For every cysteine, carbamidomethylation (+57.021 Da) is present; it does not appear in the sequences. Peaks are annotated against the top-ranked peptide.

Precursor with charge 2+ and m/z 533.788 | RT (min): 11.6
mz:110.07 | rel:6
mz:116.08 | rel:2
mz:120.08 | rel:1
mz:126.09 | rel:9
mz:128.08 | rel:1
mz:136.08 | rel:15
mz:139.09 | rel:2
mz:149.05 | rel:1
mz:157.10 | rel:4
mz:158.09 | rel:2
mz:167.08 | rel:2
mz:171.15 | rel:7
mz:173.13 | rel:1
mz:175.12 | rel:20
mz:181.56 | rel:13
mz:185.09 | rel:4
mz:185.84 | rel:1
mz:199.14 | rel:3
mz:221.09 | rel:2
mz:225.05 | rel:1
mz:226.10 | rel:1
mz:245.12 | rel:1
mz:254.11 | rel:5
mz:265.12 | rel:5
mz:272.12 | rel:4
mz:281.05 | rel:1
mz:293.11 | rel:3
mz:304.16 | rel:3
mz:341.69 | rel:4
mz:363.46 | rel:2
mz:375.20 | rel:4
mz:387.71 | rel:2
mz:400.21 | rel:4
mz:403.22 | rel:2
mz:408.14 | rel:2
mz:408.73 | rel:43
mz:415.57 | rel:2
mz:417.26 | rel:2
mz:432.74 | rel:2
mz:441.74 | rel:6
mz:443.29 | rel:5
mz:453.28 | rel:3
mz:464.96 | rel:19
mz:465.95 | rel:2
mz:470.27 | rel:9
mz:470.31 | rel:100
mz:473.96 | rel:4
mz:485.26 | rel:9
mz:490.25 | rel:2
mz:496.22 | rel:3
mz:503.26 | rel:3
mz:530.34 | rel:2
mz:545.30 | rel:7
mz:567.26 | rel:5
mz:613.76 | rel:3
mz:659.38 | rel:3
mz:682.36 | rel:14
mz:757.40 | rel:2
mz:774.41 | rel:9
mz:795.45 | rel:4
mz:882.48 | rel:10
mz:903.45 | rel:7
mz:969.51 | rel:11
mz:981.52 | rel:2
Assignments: 175.12 [y1 +R], 304.16 [y2 +E], 375.20 [y3 +A], 545.30 [y4 +K[Acetyl]], 682.36 [y5 +H], 341.69 [y5 2+], 795.45 [y6 +L], 882.48 [y7 +S], 441.74 [y7 2+], 969.51 [y8 +S], 485.26 [y8 2+], 185.09 [b2 +PS], 272.12 [b3 +S], 158.09 [y1-NH3], 432.74 [y7-H2O 2+], 167.08 [b2-H2O], 254.11 [b3-H2O], 157.10 [a2], 110.07 [immonium H], 126.09 [immonium K(ac)-NH3]
Candidate: PSSLHK[Acetyl]AER (confidence 99%)
Elemental formula: C45H75N15O15
Bonds covered: 8 of 8
Protein: Tryptophan synthase (TRP5, P00931)
Position in protein: 352-360
Protein's organism: Saccharomyces cerevisiae

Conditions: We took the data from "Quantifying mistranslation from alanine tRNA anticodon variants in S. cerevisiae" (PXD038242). The sample material stems from Saccharomyces cerevisiae. Recorded for this sample: material: cells; medium: medium lacking leucine and uracil. Enzyme: trypsin. Fragmentation by HCD; spectra measured on Orbitrap Eclipse.